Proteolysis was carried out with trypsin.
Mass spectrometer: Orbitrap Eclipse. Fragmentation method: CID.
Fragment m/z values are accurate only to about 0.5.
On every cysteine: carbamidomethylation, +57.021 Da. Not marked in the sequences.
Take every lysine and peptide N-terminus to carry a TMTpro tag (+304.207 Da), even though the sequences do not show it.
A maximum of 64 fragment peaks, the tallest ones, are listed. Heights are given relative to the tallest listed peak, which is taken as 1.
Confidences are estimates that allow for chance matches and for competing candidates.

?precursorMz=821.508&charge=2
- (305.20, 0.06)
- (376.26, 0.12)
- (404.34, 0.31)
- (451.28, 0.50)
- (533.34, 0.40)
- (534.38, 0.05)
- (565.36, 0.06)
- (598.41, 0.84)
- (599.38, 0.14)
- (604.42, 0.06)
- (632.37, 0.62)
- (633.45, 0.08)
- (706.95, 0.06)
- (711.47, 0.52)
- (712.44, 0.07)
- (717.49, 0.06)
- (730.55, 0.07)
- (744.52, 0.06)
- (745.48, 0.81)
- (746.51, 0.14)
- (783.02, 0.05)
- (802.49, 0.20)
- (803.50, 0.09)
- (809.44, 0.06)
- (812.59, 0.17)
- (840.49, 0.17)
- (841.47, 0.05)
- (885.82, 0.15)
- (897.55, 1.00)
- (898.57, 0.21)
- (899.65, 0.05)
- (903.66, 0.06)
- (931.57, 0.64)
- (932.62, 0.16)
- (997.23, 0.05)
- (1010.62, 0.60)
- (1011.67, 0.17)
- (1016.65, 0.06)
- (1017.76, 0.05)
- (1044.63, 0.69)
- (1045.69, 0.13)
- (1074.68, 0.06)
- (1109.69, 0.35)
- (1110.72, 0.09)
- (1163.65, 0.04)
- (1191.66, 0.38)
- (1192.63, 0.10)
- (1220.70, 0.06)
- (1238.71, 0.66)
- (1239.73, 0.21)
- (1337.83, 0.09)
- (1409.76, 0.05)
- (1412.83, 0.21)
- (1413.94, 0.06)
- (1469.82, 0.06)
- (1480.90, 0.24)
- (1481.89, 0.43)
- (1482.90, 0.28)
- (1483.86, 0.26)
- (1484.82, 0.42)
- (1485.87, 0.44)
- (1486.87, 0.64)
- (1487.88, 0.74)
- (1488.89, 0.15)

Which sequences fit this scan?
VEVLGEIFK
P(correct): 99%

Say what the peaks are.
376.26 is a1, 404.34 is b1, 451.28 is y1, 533.34 is b2, 534.38 is b2+i, 598.41 is y2, 599.38 is y2+i, 604.42 is a3, 632.37 is b3, 633.45 is b3+i, 711.47 is y3, 712.44 is y3+i, 717.49 is a4, 745.48 is b4, 746.51 is b4+i, 802.49 is b5, 803.50 is b5+i, 812.59 is precursor-H2O²⁺, 840.49 is y4, 841.47 is y4+i, 897.55 is y5, 898.57 is y5+i, 931.57 is b6, 932.62 is b6+i, 1010.62 is y6, 1011.67 is y6+i, 1016.65 is a7, 1044.63 is b7, 1045.69 is b7+i, 1109.69 is y7, 1110.72 is y7+i, 1163.65 is a8, 1191.66 is b8, 1192.63 is b8+i, 1220.70 is y8-H2O, 1238.71 is y8, 1239.73 is y8+i

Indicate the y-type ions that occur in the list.
y1, y2, y3, y4, y5, y6, y7 and y8.

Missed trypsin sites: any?
Missed cleavages: none.